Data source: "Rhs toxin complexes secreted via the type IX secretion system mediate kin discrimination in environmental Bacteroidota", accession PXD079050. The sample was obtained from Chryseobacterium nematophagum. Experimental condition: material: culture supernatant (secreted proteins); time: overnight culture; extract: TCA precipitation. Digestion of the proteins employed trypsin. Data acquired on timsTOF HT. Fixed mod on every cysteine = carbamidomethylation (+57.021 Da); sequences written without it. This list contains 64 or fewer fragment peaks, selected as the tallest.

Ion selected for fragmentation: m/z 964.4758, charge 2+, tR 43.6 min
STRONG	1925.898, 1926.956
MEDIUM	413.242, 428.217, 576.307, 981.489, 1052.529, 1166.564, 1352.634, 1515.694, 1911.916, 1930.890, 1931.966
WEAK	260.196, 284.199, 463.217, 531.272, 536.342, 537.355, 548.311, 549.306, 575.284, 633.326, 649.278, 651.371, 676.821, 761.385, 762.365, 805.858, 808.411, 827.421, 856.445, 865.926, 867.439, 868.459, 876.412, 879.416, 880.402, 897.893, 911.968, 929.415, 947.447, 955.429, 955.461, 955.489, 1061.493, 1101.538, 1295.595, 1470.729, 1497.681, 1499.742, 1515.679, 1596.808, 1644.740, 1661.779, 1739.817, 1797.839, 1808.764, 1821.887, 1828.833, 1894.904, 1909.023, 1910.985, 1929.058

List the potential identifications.
GILEYGENANSEDYIIK
Estimated probability: 99%

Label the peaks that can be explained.
260.196 -> y2, 284.199 -> b3, 413.242 -> b4, 463.217 -> internal LEYG, 536.342 -> y4, 548.311 -> a5, 575.284 -> y10-NH3(2+), 576.307 -> b5, 633.326 -> b6, 651.371 -> y5, 676.821 -> y12(2+), 762.365 -> b7, 867.439 -> y7, 876.412 -> b8, 879.416 -> y15(2+), 947.447 -> b9, 955.461 -> precursor-H2O(2+), 981.489 -> y8, 1052.529 -> y9, 1061.493 -> b10, 1166.564 -> y10, 1295.595 -> y11, 1352.634 -> y12, 1497.681 -> y13-H2O, 1515.694 -> y13, 1644.740 -> y14, 1739.817 -> y15-H2O

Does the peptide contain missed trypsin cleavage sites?
No missed cleavages.

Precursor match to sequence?
Computed m/z 964.4678, giving +8.3 ppm error.

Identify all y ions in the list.
y2, y4, y5, y7, y8, y9, y10, y11, y12, y13, y14 and y15.

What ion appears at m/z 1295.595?
The ion y11 accounts for m/z 1295.595: the last 11 residues (ENANSEDYIIK), charge 1+.